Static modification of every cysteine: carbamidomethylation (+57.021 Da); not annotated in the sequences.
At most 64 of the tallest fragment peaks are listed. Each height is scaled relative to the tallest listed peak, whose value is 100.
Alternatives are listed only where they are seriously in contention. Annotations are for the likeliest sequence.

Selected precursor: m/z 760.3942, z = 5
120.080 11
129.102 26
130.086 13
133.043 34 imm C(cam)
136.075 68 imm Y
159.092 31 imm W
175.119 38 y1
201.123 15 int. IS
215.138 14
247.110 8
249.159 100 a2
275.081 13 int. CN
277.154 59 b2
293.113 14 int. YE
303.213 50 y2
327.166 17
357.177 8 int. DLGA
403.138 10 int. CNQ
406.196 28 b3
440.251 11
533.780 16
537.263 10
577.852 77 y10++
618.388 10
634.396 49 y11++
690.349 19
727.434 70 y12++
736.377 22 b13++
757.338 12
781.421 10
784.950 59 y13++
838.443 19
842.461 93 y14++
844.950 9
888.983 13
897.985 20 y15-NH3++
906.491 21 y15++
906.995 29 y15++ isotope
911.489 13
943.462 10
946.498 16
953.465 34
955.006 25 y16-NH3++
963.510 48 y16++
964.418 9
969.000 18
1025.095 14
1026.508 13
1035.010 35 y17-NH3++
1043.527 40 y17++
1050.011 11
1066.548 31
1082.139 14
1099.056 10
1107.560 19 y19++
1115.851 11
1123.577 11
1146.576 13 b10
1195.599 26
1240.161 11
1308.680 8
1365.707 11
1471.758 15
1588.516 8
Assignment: LYELDGLREGPIDLGACNQDDWISAVRPVIEKR
Confidence: 90%
PTMs: only the fixed ones
Molecular formula: C166H265N47O53S
Calculated monoisotopic mass: 3796.9207 Da
Protein match: Ubiquitin carboxyl-terminal hydrolase isozyme L5 (UCHL5, Q9Y5K5)
Position in protein: 175-207
Organism: Homo sapiens
Precursor neutral mass: 3796.935 Da

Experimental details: Material from Homo sapiens was analysed. The sample was digested using trypsin. Fragmented using HCD.